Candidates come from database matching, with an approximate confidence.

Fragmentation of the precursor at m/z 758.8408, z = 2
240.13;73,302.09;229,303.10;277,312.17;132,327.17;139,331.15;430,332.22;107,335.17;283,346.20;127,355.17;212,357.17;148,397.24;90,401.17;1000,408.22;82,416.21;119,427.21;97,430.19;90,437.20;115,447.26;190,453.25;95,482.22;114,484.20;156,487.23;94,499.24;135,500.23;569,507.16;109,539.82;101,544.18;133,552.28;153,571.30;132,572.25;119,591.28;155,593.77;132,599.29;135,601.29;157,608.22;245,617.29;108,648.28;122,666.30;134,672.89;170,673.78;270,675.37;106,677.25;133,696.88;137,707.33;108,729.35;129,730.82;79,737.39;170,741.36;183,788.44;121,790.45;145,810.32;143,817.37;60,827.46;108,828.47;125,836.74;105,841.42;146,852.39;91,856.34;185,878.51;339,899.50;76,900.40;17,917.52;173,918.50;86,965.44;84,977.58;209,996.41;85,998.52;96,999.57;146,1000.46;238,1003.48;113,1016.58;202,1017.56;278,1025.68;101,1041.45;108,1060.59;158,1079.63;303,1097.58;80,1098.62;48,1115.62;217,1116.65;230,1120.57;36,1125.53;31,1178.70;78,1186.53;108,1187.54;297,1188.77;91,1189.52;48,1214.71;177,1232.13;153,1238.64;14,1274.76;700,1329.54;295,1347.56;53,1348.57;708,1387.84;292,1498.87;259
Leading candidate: GIC[+57.0215]WC[+57.0215]VDKYGMK 0.90
PTMs: carbamidomethylation on C3 and carbamidomethylation on C5
Formula: C66H101N17O18S3
Theoretical neutral mass: 1515.6673 Da
Error: -0.1 ppm
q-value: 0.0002
Peak identities:
b3	331.15
y3	335.17
y9^2	593.77
y10^2	673.78
b5	677.25
y6	741.36
y8	1000.46
y9	1186.53
y10-NH3	1329.54

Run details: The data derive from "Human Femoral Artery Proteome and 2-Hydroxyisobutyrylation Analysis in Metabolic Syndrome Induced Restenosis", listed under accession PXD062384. organism=Homo sapiens. Digested with trypsin. Spectra were acquired on timsTOF Pro. Where isotope peaks gave a fragment's charge, it was converted to its singly charged m/z.